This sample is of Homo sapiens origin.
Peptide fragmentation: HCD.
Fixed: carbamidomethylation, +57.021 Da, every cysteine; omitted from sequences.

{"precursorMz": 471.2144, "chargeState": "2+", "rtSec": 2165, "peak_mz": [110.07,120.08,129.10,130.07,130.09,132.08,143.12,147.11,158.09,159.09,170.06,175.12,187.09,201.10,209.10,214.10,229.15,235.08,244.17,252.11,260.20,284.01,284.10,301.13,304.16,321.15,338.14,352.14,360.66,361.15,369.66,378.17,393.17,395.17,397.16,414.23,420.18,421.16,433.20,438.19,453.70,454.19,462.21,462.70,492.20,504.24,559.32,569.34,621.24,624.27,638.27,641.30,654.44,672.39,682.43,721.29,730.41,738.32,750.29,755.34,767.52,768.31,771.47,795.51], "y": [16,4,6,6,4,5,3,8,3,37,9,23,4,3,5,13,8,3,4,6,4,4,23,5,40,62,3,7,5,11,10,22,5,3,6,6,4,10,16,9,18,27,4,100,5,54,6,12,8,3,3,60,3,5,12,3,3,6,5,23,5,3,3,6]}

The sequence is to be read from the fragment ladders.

From precursor m/z 471.2144 and charge 2+, the neutral mass comes to 940.414 Da.

y ions, from the C-terminus, starting at water plus a proton (19.018):
y1 175.12: +156.10 = R
y2 304.16: +129.04 = E
y3 433.20: +129.04 = E
y4 504.24: +71.04 = A
y5 641.30: +137.06 = H
y6 755.34: +114.04 = N
Last y ion to whole peptide (MH+): 186.08 = W

b ions in order from the N-terminus, measured from a proton (1.007):
b2 301.13: +300.12 = a gap that may be H + Y, or N + W (this step gives no order)
b3 438.19: +137.06 = H
b5 638.27: +200.08 = a gap that may be A + E (this step gives no order)
(MH+ - H2O) less the final b ion: 285.14 = a gap that may be E + R, or V + W (this step gives no order)

Peptide matched to the spectrum: WNHAEER, computed mass 940.415 Da.

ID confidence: 0.99
Peak assignments: y1 (175.12) | y2 (304.16) | y3 (433.20) | y4 (504.24) | y5 (641.30) | y5++ (321.15) | y6 (755.34) | y6++ (378.17) | b2 (301.13) | b3 (438.19) | b5 (638.27) | y1-NH3 (158.09) | y5-NH3 (624.27) | y6-NH3 (738.32) | y6-NH3++ (369.66) | b2-NH3 (284.10) | b3-H2O (420.18) | b3-NH3 (421.16) | b4-NH3 (492.20) | b5-NH3 (621.24) | b6-NH3 (750.29) | p-H2O++ (462.21) | p-NH3++ (462.70) | int. HA (209.10) | int. NH (252.11) | int. HAE (338.14) | H immonium (110.07) | W immonium (159.09)